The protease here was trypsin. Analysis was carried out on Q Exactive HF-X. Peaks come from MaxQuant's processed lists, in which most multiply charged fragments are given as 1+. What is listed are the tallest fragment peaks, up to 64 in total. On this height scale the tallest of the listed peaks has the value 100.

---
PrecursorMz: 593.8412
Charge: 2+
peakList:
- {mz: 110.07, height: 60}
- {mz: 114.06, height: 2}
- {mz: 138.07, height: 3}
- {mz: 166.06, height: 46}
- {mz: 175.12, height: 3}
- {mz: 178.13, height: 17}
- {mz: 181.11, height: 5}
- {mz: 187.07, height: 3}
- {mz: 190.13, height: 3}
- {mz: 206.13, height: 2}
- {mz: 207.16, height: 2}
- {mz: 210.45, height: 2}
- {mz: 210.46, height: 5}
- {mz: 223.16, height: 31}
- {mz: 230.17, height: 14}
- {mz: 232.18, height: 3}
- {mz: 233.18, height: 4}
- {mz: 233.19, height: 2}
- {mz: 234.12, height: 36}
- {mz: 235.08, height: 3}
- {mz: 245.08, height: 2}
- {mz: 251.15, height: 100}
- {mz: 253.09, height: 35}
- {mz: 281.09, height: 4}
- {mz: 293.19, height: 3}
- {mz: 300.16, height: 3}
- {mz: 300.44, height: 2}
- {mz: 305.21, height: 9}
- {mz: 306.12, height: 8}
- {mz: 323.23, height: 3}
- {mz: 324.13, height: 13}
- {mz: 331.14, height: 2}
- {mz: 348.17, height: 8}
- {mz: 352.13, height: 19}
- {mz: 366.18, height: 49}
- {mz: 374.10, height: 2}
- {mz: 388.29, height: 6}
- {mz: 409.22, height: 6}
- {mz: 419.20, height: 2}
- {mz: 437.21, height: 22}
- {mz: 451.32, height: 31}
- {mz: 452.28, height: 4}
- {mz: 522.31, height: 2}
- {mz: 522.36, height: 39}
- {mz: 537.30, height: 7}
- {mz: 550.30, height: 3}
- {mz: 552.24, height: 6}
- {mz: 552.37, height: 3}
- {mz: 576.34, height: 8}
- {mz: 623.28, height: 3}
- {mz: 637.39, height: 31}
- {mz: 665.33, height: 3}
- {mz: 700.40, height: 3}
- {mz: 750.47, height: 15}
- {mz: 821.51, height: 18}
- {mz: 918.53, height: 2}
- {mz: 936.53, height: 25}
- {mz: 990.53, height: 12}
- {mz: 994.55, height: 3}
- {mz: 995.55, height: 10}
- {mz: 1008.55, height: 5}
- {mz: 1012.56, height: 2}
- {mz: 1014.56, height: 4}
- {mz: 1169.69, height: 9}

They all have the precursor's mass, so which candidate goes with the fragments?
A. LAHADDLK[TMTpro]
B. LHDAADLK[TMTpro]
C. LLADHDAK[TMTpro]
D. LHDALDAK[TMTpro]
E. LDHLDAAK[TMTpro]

D, peptide LHDALDAK[TMTpro].

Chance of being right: 99%
Ions assigned:
110.07	imm. H
187.07	int(DA)
223.16	a2+
251.15	b2+
253.09	int(HD)
300.16	int(DAL)
305.21	tag ion
324.13	int(HDA)
348.17	b3-H2O+
366.18	b3+
409.22	a4+
419.20	b4-H2O+
437.21	b4+
451.32	y1+
522.31	a5+
522.36	y2+
537.30	y7++
550.30	b5+
637.39	y3+
665.33	b6+
750.47	y4+
821.51	y5+
918.53	y6-H2O+
936.53	y6+